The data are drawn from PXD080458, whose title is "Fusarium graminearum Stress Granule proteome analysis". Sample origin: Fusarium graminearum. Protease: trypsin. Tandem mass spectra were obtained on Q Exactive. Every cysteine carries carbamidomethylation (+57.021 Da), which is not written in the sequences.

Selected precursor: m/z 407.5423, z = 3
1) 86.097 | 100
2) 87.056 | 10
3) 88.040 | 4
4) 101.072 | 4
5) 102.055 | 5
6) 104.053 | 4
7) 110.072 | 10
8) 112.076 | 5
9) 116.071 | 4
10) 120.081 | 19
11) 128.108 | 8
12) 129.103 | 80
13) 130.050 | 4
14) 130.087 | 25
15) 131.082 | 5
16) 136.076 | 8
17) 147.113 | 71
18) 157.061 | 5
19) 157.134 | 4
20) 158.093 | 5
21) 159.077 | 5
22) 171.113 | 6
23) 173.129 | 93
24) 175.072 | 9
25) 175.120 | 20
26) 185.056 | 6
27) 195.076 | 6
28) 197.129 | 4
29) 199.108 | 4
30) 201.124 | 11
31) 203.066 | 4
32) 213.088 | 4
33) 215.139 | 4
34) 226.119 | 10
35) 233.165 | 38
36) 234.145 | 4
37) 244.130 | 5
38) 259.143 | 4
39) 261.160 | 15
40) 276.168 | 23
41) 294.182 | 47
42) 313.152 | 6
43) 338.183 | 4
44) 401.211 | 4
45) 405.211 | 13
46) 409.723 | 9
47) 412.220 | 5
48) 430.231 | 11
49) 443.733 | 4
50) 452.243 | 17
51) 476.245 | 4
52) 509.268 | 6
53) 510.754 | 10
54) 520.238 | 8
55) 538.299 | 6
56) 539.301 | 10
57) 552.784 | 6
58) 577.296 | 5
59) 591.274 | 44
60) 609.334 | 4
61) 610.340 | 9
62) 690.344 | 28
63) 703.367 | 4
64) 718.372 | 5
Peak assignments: 175.12 [y1 +R] | 276.17 [y2 +T] | 405.21 [y3 +E] | 520.24 [y4 +D] | 591.27 [y5 +A] | 690.34 [y6 +V] | 409.72 [y7^2 +K] | 510.75 [y9^2 +SD] | 201.12 [b2 +SI] | 158.09 [y1-NH3] | 259.14 [y2-NH3] | 401.21 [y7-NH3^2] | 173.13 [a2] | 171.11 [int VA] | 175.07 [int SD-CO] | 185.06 [int SD-H2O] | 203.07 [int SD] | 244.13 [int DK] | 430.23 [int SDKV] | 86.10 [immonium L/I] | 88.04 [immonium D] | 102.06 [immonium E]
Likeliest peptide: SISDKVADETR
Probability: 99%
Elemental formula: C49H85N15O21
Monoisotopic mass: 1219.6044 Da
Matched intensity: 46%
Backbone bonds with an ion: 8 of 10
Source protein: Triosephosphate isomerase (FUG_LOCUS103904, A0A2H3G528)
Residues: 193-203
Residues whose order the peaks leave open: S1-I2, S3-D4